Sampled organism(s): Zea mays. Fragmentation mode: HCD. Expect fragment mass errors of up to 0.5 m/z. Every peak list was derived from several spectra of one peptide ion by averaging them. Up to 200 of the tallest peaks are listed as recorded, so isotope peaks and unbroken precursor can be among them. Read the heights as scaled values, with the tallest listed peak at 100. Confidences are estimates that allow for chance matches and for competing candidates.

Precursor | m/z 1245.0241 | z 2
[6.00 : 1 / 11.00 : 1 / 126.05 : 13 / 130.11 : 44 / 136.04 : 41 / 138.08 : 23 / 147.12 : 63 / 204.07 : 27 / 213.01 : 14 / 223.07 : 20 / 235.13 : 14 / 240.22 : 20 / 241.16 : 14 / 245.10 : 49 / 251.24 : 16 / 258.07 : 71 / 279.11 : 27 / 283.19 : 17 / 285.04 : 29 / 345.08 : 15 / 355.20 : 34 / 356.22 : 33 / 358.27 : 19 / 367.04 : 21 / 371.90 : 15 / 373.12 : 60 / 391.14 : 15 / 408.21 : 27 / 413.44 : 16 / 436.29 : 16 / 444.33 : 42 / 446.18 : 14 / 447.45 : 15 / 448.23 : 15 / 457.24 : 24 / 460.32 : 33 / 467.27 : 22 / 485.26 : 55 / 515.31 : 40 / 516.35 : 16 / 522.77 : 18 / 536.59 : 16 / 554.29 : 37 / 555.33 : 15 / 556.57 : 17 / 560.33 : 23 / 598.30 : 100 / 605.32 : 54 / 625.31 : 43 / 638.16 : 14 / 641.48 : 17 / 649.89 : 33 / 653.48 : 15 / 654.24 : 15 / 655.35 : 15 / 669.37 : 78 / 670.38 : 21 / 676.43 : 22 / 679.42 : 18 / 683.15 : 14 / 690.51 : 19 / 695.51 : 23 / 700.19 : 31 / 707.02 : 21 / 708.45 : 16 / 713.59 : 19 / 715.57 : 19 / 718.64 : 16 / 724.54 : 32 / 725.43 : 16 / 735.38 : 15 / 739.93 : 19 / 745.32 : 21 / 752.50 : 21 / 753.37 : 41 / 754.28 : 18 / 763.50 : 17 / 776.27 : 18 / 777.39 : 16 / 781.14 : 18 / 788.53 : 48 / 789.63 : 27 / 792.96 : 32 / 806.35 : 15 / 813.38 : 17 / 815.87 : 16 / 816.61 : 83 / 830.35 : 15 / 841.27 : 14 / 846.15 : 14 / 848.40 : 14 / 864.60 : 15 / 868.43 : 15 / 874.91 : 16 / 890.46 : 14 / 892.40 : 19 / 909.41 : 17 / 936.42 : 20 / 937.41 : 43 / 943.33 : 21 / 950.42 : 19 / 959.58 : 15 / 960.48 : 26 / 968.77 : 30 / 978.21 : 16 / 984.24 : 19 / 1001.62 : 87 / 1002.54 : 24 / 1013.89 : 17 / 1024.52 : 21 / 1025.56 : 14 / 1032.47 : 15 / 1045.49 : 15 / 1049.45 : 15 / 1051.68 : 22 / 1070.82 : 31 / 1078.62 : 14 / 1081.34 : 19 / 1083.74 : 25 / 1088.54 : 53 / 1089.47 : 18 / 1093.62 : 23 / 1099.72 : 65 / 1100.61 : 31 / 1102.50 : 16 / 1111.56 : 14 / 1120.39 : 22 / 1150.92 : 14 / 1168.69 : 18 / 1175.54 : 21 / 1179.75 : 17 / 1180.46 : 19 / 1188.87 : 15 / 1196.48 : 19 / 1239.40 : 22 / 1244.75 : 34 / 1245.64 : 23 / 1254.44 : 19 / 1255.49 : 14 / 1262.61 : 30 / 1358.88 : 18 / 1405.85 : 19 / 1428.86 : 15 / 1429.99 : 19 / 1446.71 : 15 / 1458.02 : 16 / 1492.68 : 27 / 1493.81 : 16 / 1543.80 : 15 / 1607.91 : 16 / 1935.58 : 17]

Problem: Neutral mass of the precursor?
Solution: From (m/z − 1.00728) × 2 we get 2488.034 Da.

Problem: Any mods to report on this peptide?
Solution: Affirmative: oxidation on M2.

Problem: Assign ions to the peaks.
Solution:
m/z 147.12: y1
m/z 391.14: y3
m/z 554.29: y4
m/z 625.31: y5
m/z 753.37: y6
m/z 285.04: b2
m/z 485.26: b4
m/z 598.30: b5
m/z 669.37: b6
m/z 816.61: b7
m/z 1001.62: b9
m/z 1088.54: b10
m/z 1175.54: b11
m/z 1262.61: b12
m/z 1492.68: b14
m/z 735.38: y6-18
m/z 467.27: b4-18
m/z 457.24: a4
m/z 641.48: a6
m/z 130.11: y1-17 or y2-17^2
m/z 136.04: immonium Y
m/z 555.33: y4 M+1
m/z 670.38: b6 M+1
m/z 754.28: y6 M+1
m/z 1002.54: b9 M+1
m/z 1089.47: b10 M+1
m/z 1493.81: b14 M+1

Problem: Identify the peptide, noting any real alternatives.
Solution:
  HM[Oxidation]SLLAFGQSSSTEDEQAYDEQ [near certain]

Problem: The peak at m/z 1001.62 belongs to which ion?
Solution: The peak at m/z 1001.62 belongs to b9, i.e. the first 9 residues (HMSLLAFGQ), charge 1+.

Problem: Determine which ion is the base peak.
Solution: m/z 598.30 = b5; the first 5 residues (HMSLL), charge 1+.

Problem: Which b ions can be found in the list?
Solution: b2, b4, b5, b6, b7, b9, b10, b11, b12 and b14.